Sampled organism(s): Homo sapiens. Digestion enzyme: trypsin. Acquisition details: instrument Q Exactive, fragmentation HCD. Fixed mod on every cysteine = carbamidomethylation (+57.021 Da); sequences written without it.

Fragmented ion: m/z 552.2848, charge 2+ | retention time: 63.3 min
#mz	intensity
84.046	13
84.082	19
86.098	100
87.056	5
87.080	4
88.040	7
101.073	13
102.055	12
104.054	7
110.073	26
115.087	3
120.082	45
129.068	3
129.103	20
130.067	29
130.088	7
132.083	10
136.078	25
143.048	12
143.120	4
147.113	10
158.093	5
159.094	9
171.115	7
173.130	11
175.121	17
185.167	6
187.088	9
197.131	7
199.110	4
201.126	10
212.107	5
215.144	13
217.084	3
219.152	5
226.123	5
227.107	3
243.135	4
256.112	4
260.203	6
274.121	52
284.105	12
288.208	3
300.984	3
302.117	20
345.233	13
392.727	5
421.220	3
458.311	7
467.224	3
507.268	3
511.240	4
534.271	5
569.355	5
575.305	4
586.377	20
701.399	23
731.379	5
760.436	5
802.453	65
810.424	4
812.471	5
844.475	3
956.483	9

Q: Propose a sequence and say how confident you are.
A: DWTDQLGLR
Estimated probability: 99%

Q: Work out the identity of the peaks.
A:
mz,ion
84.05,immonium Q-NH3
86.10,immonium L/I
88.04,a1
101.07,immonium Q
143.12,internal-LG-CO
158.09,y1-NH3
159.09,immonium W
171.12,internal-LG
175.12,y1
217.08,internal-TD
274.12,a2
284.11,b2-H2O
288.21,y2
302.12,b2
345.23,y3
392.73,y7-H2O^2
458.31,y4
569.36,y5-NH3
586.38,y5
701.40,y6
802.45,y7

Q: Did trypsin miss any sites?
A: None were missed.

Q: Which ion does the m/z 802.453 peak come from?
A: Ion y7 is the peak at m/z 802.453: the last 7 residues (TDQLGLR), charge 1+.

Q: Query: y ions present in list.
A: y1, y2, y3, y4, y5, y6 and y7.